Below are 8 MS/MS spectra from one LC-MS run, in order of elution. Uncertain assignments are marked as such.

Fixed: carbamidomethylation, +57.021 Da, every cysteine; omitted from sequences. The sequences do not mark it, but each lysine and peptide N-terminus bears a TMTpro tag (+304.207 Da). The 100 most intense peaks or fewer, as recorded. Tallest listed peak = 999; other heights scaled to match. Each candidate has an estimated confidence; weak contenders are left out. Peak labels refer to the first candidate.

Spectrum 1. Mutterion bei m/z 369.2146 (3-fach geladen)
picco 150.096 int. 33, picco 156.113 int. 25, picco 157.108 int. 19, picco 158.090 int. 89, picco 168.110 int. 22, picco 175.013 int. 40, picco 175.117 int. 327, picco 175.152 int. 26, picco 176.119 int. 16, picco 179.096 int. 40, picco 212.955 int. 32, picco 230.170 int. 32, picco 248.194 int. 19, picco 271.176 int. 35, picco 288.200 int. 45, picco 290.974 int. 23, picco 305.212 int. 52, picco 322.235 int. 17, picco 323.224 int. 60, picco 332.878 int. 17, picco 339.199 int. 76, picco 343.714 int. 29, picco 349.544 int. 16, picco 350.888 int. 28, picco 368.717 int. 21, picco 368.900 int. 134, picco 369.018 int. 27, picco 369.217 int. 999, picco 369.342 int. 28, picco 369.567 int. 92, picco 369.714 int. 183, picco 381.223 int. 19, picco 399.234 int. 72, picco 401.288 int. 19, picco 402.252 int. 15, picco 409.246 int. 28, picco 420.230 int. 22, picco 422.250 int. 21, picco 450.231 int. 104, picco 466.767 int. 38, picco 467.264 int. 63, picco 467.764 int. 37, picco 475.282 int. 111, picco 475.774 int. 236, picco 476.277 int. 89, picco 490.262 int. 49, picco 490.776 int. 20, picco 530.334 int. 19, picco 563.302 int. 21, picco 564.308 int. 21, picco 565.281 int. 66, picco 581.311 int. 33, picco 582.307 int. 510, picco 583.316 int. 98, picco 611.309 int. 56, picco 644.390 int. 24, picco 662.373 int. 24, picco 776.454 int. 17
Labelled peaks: -
Assignment: unassigned

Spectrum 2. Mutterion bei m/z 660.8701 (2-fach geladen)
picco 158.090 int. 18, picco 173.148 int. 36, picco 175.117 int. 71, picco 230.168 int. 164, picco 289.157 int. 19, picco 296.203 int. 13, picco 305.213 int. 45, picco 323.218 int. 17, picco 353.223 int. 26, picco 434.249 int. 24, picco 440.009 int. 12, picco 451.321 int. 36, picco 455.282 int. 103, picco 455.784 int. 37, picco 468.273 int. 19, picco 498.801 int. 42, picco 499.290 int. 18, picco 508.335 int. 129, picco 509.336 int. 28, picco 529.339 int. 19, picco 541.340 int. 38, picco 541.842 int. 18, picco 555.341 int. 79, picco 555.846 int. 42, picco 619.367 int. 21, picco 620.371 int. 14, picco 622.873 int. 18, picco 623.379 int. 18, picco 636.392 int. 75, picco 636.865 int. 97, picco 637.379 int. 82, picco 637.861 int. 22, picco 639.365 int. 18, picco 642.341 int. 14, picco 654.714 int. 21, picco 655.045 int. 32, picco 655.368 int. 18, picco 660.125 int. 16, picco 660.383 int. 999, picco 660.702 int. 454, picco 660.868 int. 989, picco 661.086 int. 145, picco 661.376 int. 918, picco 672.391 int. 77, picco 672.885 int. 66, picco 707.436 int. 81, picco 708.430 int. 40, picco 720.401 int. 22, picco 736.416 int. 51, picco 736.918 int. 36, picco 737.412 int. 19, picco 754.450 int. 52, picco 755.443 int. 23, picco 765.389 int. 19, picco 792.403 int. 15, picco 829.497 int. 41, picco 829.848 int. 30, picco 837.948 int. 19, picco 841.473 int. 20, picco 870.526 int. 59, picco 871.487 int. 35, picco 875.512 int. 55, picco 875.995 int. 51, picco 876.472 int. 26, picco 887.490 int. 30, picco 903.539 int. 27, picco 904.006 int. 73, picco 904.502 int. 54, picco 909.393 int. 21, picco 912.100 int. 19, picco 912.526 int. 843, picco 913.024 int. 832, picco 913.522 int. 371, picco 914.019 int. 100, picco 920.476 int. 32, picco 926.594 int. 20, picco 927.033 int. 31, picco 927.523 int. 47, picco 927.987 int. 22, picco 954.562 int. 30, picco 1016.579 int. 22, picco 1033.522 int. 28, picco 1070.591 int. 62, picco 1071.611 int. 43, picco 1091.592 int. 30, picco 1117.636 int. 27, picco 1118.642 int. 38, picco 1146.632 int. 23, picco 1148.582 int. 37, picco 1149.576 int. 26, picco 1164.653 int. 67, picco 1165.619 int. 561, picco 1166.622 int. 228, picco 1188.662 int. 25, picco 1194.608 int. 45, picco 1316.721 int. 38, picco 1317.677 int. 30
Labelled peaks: -
Assignment: no confident match

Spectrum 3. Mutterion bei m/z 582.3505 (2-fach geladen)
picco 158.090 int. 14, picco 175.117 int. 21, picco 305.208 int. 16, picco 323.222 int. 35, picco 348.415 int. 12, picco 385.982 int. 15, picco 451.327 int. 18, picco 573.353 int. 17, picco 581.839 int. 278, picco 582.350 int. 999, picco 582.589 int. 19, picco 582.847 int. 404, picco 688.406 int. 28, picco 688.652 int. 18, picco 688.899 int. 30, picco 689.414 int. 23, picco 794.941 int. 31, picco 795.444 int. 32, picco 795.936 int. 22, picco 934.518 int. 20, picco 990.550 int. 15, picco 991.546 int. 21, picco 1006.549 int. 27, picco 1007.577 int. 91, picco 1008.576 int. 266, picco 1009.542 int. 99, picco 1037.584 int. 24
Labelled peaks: -
Assignment: unidentified

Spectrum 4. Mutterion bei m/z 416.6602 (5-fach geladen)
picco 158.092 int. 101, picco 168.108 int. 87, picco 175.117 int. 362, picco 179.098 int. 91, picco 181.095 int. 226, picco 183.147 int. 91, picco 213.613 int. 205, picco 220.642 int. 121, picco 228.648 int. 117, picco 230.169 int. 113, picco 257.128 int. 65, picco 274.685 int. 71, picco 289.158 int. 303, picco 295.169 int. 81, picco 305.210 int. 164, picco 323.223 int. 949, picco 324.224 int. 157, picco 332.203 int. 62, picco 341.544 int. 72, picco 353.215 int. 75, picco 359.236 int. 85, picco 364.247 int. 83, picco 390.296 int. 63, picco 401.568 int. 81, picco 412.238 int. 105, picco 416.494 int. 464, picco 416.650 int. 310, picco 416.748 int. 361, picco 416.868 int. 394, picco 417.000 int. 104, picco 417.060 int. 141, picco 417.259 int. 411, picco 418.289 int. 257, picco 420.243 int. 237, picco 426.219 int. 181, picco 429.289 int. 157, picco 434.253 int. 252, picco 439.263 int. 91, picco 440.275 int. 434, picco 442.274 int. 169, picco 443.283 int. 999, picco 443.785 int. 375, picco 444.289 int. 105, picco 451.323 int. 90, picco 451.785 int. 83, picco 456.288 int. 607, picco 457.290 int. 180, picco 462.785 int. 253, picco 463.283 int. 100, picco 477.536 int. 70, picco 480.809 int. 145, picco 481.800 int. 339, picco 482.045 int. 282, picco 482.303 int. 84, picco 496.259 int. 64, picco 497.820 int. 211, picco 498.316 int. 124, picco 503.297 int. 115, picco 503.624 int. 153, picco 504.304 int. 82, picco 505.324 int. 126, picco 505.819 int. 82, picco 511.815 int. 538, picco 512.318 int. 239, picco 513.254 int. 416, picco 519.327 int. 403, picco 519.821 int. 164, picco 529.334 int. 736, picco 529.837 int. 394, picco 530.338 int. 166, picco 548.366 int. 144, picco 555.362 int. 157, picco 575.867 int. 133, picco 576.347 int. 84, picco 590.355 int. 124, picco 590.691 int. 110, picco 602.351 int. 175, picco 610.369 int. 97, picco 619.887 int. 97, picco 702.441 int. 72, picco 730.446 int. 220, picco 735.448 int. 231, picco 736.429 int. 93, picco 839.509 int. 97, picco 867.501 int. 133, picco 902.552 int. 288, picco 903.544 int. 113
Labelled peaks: -
Assignment: no confident match

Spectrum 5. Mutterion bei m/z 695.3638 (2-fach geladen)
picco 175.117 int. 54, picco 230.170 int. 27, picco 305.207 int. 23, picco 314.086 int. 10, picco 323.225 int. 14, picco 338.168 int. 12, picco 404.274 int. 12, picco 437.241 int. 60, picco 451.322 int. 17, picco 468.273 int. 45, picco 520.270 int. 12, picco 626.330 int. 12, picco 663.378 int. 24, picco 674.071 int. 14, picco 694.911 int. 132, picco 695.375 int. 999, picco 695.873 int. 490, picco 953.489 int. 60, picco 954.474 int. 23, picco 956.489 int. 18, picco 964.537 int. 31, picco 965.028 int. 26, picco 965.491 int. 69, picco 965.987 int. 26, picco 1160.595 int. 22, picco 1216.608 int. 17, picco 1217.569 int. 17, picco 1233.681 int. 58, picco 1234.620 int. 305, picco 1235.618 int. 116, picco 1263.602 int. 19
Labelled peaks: -
Assignment: no reliable match

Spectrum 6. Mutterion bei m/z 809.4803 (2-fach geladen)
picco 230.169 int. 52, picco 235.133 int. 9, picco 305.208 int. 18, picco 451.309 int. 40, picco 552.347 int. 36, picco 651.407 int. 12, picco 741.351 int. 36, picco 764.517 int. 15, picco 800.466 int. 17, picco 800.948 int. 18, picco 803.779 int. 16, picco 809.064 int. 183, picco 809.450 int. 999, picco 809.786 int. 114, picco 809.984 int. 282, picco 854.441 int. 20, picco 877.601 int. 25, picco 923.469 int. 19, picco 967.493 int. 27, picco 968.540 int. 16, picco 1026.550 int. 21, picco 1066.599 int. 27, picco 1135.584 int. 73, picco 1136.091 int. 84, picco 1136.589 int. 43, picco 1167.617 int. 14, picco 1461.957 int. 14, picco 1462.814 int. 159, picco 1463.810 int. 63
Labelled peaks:
y4 764.52
y5 877.60
b7 1066.60
Assignment: GTYDILVTK
Conf.: 0.75
Runners-up: none of these (0.25)

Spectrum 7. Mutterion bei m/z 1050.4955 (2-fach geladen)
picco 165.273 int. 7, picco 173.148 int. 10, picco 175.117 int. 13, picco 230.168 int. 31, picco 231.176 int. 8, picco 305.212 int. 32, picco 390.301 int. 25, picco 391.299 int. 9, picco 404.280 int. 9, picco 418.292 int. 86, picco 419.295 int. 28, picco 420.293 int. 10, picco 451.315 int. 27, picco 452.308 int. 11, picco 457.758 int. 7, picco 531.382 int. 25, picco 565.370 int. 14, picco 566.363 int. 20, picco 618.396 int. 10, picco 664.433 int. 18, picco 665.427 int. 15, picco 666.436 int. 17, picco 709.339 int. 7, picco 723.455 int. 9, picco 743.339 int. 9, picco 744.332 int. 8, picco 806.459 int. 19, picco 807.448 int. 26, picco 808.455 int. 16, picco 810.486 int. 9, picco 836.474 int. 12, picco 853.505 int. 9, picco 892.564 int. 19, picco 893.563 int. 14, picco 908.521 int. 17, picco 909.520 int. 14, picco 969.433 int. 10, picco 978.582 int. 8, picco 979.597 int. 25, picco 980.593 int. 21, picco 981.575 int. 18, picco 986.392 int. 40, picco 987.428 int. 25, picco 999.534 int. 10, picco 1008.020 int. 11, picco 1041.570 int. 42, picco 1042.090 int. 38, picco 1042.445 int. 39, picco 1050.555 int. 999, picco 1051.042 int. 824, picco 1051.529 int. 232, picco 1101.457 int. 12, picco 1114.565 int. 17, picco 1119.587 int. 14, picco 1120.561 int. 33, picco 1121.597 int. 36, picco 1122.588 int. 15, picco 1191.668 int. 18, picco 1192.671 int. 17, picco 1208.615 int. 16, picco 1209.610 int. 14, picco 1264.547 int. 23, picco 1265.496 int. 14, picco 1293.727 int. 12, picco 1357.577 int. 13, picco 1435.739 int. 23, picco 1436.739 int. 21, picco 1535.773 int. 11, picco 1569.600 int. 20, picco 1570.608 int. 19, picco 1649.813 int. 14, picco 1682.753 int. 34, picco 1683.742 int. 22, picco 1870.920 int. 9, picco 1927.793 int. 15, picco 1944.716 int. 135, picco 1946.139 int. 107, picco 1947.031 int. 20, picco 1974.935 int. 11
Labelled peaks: -
Assignment: not identified

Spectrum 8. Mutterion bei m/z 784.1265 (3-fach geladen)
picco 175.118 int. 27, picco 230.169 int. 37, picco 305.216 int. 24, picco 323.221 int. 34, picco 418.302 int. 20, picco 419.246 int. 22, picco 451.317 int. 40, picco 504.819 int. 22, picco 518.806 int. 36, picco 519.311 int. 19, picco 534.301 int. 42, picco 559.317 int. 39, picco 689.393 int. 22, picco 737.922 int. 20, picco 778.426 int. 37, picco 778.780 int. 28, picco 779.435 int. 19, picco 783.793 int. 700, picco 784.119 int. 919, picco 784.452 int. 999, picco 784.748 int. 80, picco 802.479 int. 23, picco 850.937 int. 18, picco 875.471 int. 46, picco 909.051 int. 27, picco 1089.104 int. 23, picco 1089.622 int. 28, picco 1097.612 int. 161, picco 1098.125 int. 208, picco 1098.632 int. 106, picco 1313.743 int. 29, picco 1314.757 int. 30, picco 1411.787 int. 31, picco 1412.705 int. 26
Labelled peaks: -
Assignment: no peptide assigned

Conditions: Species in the dataset: Homo sapiens and Bos taurus. Sample details: strain: Expi293; material: cell line tryptic peptides; treatment: Tris quench. Enzyme used for proteolysis: trypsin. Spectra from Orbitrap Ascend, fragmentation method HCD.